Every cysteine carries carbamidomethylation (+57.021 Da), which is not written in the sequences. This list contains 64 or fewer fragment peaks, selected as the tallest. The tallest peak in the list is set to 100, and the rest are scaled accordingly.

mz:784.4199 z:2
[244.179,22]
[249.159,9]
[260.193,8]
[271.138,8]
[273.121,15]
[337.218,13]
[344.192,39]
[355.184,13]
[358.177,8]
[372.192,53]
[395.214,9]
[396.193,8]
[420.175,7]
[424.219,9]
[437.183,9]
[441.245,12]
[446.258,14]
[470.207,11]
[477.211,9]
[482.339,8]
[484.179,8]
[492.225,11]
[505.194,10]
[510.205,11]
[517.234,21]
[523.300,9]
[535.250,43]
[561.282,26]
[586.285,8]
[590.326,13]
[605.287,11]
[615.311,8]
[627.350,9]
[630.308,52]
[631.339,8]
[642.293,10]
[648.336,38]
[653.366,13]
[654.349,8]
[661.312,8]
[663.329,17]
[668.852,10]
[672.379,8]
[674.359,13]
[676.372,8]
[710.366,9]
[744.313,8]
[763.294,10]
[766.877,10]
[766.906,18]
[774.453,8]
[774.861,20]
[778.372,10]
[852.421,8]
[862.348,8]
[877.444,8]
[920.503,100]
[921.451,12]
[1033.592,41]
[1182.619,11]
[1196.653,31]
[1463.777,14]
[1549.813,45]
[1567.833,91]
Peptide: NTGVYIFVIDGEIK - 99%
Mods: none; Elemental formula: C73H114N16O22; Precursor mass error: -2.6 ppm; Intensity explained: 51%; Bonds covered: 8 of 13; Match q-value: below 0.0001; Species: Akkermansia muciniphila; Order not shown by the fragments: N1-G3, F7-V8, G11-E12, I13-K14
What each peak is: 260.193 y2, 446.258 y4, 561.282 y5, 674.359 y6, 920.503 y8, 1033.592 y9, 1196.653 y10, 273.121 b3, 372.192 b4, 535.250 b5, 648.336 b6, 590.326 y10-NH3^2+, 517.234 b5-H2O, 778.372 b7-NH3, 877.444 b8-NH3, 344.192 a4, 1567.833 precursor, 424.219 internal YIF

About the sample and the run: The sample was obtained from Akkermansia muciniphila ATCC BAA-835. Conditions of this sample: strain: ATCC BAA-835; treatment: monoculture; medium: BHI base medium; material: cell pellet; time: 24 h. The digesting enzyme was trypsin. Instrument of acquisition: timsTOF Pro.